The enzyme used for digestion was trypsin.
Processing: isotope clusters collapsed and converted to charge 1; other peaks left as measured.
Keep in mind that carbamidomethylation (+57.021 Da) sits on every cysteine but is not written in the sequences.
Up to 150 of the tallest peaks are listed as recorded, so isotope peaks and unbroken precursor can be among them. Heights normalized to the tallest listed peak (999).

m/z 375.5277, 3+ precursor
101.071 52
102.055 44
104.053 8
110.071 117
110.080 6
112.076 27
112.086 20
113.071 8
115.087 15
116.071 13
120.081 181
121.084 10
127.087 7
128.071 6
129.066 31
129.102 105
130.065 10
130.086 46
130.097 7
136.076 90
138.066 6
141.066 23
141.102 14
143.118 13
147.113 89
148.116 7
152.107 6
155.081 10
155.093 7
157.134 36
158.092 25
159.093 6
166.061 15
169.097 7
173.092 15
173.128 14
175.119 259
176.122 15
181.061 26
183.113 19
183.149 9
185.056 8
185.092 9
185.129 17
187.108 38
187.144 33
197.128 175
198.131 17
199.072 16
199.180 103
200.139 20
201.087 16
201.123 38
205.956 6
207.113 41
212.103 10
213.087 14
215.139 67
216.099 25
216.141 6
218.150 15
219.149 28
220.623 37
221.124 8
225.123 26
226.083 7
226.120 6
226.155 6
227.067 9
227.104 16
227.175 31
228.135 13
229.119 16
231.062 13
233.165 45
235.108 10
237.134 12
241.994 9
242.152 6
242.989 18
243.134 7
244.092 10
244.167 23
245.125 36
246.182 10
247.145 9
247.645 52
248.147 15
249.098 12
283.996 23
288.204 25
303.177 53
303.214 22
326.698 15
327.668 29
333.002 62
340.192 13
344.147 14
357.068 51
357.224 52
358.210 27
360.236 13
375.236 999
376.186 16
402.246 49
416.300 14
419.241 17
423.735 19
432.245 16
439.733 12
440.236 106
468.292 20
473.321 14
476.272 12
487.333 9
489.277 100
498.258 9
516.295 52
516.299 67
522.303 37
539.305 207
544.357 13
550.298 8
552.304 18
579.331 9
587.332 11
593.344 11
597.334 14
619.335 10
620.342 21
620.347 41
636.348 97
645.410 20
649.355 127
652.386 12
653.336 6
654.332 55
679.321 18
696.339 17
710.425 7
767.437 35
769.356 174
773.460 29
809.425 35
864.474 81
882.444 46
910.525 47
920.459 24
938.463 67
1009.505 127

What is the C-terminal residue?
R, arginine.

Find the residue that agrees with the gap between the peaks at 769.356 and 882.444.
The residue mass of leucine or isoleucine (L/I) is 113.084, which matches the gap of 113.088.

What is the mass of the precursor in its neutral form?
Using (m/z − 1.00728) × 3, the mass is 1123.561 Da.

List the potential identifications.
- ELLDDVHQR	99%

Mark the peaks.
175.119 → y1
303.177 → y2
440.236 → y3
220.623 → y3++
539.305 → y4
654.332 → y5
327.668 → y5++
769.356 → y6
882.444 → y7
243.134 → b2
158.092 → y1-NH3
225.123 → b2-H2O
102.055 → a1
215.139 → a2
344.147 → int. LDD
101.071 → Imm-Q
110.071 → Imm-H
112.086 → Imm-R-NH3
159.093 → y1-NH3 13C
176.122 → y1 13C
216.141 → a2 13C
221.124 → y3++ 13C